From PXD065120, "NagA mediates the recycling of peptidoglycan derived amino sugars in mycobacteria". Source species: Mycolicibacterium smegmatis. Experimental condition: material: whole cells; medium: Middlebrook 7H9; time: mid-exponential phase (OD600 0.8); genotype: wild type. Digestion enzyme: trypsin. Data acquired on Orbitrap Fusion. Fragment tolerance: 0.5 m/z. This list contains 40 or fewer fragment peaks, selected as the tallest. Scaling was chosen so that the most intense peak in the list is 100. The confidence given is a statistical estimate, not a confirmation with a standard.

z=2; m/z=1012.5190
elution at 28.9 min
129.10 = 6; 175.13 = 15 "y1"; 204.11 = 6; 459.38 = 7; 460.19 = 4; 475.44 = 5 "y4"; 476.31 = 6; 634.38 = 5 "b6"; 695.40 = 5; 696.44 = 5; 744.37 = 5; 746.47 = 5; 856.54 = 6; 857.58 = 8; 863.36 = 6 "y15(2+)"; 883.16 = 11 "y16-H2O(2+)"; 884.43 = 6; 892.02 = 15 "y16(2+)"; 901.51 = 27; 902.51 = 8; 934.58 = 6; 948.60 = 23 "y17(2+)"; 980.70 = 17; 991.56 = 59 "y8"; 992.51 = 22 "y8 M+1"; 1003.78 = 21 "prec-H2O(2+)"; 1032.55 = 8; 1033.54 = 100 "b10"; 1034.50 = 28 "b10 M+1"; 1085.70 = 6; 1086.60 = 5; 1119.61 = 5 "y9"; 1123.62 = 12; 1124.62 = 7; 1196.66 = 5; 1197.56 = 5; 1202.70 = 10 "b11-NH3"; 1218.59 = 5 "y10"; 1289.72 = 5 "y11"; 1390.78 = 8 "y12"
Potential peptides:
1) KLGPTHTAVQWNSEATQR (confidence 0.99)
PTMs: none
Mass error: -0.0 ppm
Protein match: Uncharacterized protein (MSMEG_5927, A0R4R4)
Residues: 93-110
Protein's organism: Mycolicibacterium smegmatis
Neutral mass: 2023.023 Da
Residues the ladder does not order: P4-H6, W11-E14, A15-Q17